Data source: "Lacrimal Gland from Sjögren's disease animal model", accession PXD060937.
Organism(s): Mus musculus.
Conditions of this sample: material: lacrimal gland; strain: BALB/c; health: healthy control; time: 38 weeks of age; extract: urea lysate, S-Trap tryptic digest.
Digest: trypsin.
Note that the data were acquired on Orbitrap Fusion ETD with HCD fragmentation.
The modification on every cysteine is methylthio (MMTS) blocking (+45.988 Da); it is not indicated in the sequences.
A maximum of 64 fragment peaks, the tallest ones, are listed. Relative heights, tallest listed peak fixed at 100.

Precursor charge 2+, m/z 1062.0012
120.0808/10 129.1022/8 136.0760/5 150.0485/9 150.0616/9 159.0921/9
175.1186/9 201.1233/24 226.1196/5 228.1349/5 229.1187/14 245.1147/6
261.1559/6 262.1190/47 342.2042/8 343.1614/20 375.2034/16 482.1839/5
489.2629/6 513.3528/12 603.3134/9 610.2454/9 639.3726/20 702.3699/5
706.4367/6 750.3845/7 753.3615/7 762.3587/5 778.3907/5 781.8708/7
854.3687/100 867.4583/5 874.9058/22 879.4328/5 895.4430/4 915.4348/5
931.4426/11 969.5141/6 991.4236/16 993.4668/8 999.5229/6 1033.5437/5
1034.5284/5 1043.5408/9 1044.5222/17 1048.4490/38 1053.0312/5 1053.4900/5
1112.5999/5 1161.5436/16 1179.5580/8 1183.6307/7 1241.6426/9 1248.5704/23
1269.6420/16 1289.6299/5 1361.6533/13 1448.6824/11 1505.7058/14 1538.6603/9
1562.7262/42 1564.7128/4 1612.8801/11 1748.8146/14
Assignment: FNIWGGSLSLGHPFGATGCR
Reliability: 99%
Modified residues: only the fixed ones | Precursor error: +0.1 ppm | Bonds covered: 14 of 19 | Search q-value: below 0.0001 | Species: Mus musculus | Observed mass: 2121.988 Da
Assignments: 120.0808 = imm F, 159.0921 = imm W, 175.1186 = y1, 201.1233 = int(SL), 228.1349 = int(NI), 262.1190 = b2, 375.2034 = b3, 482.1839 = y4, 610.2454 = y6, 753.3615 = y15^2+, 762.3587 = b7, 781.8708 = y16^2+, 854.3687 = y8, 874.9058 = y17^2+, 931.4426 = y18^2+, 991.4236 = y9, 1048.4490 = y10, 1053.4900 = precursor-NH3^2+, 1161.5436 = y11, 1241.6426 = a12, 1248.5704 = y12, 1269.6420 = b12, 1361.6533 = y13, 1448.6824 = y14, 1505.7058 = y15, 1562.7262 = y16, 1748.8146 = y17